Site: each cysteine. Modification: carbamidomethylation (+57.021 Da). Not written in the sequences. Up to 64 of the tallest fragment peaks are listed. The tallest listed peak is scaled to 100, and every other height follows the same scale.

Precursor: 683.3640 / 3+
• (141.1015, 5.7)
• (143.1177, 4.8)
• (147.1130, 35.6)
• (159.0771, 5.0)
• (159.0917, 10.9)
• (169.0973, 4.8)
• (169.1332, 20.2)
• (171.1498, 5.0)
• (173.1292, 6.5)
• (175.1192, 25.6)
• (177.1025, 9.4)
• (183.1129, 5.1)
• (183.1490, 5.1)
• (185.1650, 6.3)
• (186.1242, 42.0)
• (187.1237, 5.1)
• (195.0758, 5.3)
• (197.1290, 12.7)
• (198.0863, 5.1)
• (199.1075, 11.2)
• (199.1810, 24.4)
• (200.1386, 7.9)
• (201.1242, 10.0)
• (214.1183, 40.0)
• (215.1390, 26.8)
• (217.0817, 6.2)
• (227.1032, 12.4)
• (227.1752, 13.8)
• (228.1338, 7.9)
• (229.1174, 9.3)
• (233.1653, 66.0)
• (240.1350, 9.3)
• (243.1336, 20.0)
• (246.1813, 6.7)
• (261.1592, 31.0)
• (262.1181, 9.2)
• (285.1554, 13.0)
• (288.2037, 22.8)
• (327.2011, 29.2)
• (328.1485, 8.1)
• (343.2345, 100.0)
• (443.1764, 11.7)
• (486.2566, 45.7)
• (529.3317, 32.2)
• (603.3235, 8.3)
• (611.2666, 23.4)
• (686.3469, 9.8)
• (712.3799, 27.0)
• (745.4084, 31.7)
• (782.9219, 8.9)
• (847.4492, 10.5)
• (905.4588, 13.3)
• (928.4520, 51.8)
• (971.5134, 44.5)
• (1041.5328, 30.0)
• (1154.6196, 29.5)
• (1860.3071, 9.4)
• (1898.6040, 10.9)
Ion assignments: 147.1130 [y1 +K] | 246.1813 [y2 +V] | 343.2345 [y3 +P] | 529.3317 [y5 +SV] | 745.4084 [y7 +TD] | 971.5134 [y9 +PE] | 486.2566 [y9++] | 261.1592 [b2 +FL] | 233.1653 [a2] | 285.1554 [int(LGN)] | 328.1485 [int(PET)] | 443.1764 [int(PETD)]
Suggested sequence: FLLGNLTGFNPETDSVPVK
Estimated probability: 90%
Mods: none
Theoretical neutral mass: 2047.0626 Da
Taxon: Mus musculus

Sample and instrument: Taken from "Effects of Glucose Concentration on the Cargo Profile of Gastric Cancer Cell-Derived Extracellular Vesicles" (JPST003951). Species sampled: Mus musculus. Sample conditions: strain: GAN-KP gastric cancer cells; material: extracellular vesicles from conditioned medium. The proteins had been digested by trypsin. The instrument used was Q Exactive.